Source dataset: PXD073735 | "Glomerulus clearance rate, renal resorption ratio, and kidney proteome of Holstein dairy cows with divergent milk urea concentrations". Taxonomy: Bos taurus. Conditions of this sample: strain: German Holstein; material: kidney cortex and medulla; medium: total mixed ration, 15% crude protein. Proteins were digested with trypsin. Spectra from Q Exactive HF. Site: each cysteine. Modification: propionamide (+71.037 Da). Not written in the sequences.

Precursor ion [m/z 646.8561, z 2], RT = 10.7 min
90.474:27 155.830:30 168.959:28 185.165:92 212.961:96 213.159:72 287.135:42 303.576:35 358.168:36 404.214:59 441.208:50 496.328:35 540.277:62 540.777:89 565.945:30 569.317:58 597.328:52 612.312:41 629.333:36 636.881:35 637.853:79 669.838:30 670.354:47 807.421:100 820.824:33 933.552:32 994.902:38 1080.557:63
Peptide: VLSSVHTHSAVR
Reliability: 90%
Modified residues: none
Chemical formula: C55H93N19O17
Calculated monoisotopic mass: 1291.6997 Da
Share of listed intensity explained: 50%
Taxon: Bos taurus
Precursor neutral mass: 1291.698 Da
Order not fixed by the main ion series: S3-V5, H8-R12
Labelled peaks: 185.17: a2 | 213.16: b2 | 404.21: y7^2 | 540.78: y10^2 | 569.32: y5 | 597.33: y11^2 | 637.85: precursor-H2O^2 | 670.35: y6 | 807.42: y7 | 1080.56: y10